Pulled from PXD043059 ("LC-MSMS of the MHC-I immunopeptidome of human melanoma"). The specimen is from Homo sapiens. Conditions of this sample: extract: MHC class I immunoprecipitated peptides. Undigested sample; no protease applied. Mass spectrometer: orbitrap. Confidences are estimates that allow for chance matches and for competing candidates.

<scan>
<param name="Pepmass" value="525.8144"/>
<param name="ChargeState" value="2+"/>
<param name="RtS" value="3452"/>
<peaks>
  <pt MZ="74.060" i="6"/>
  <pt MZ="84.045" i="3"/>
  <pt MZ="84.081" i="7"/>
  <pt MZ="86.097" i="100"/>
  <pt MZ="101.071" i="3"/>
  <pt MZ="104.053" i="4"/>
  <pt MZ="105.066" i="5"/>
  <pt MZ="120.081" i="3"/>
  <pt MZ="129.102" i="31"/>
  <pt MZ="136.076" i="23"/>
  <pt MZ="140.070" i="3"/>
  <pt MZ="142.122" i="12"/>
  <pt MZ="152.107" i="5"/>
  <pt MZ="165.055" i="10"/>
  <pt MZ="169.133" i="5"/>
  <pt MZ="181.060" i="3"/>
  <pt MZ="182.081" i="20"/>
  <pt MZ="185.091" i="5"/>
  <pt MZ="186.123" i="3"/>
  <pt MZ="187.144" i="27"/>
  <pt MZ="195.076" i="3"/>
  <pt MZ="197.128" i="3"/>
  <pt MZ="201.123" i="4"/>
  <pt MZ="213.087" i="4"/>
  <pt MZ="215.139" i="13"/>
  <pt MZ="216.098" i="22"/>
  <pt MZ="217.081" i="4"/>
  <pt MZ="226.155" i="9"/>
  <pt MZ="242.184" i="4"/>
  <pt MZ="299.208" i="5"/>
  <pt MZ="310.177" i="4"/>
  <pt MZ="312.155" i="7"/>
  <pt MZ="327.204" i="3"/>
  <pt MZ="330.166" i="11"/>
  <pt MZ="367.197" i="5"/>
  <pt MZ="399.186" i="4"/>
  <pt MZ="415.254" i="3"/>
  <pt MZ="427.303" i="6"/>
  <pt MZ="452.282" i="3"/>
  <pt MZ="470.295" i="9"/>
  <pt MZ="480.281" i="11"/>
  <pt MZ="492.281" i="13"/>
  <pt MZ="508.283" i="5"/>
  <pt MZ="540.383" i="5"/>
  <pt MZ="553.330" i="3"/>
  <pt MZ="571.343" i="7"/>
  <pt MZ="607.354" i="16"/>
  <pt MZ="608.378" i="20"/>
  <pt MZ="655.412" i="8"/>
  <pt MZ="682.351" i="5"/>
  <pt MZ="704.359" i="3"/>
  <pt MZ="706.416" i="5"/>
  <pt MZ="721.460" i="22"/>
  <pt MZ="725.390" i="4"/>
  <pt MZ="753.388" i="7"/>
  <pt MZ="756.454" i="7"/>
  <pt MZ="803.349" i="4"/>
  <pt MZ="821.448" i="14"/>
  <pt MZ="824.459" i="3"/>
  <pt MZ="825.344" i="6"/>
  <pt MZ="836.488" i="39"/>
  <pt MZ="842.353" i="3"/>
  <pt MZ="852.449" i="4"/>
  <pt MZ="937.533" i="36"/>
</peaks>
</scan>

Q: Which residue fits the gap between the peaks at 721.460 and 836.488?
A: A gap of 115.028 fits aspartate (D), residue mass 115.027.

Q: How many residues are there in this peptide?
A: Length: 9 residues.

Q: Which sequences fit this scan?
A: LTDIKLGKY 99%

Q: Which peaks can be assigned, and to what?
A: 182.08 -> y1, 310.18 -> y2, 367.20 -> y3, 480.28 -> y4, 608.38 -> y5, 721.46 -> y6, 836.49 -> y7, 937.53 -> y8, 215.14 -> b2, 330.17 -> b3, 571.34 -> b5, 197.13 -> b2-H2O, 312.16 -> b3-H2O, 553.33 -> b5-H2O, 187.14 -> a2, 186.12 -> int. GK, 217.08 -> int. TD, 242.18 -> int. IK, 299.21 -> int. KLG, 427.30 -> int. KLGK, 470.30 -> int. DIKL, 74.06 -> immonium T, 84.08 -> immonium K-NH3, 86.10 -> immonium L/I, 136.08 -> immonium Y

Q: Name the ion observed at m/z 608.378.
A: The ion observed at m/z 608.378 is y5. It represents the last 5 residues (KLGKY), charge 1+.